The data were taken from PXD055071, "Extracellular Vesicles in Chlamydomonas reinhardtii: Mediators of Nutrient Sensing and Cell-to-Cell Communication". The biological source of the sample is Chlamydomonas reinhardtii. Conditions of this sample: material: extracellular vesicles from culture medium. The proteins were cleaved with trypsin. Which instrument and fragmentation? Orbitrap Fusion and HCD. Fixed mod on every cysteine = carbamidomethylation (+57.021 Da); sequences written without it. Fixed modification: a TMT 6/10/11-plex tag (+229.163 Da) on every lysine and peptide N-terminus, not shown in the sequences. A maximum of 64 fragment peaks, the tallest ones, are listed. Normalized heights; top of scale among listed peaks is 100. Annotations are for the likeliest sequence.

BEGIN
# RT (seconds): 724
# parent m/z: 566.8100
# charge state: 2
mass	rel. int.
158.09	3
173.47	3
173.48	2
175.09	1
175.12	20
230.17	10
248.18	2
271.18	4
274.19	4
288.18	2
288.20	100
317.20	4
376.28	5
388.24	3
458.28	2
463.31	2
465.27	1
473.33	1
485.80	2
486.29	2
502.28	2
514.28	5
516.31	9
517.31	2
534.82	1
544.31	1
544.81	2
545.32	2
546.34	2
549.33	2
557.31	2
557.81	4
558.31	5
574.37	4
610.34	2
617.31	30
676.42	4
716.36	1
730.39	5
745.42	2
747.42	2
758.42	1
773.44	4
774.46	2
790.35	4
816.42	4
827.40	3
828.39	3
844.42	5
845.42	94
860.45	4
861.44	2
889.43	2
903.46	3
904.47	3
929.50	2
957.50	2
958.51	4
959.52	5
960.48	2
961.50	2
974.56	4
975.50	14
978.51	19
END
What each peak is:
* 175.12 = y1
* 288.20 = y2
* 516.31 = y4
* 816.42 = y7
* 317.20 = b1
* 388.24 = b2
* 502.28 = b3
* 617.31 = b4
* 730.39 = b5
* 845.42 = b6
* 958.51 = b7
* 158.09 = y1-NH3
* 271.18 = y2-NH3
* 827.40 = b6-H2O
* 828.39 = b6-NH3
* 557.81 = precursor-H2O++
* 230.17 = tag ion
* 959.52 = b7 isotope
Candidates, best first:
1) SANDIDIR - confident, 99%
Molecular formula: C44[13C]4H82N13[15N]O17
Calculated mass: 1131.6087 Da
Cleavages seen: 7 of 7
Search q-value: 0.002
Order not fixed by the main ion series: none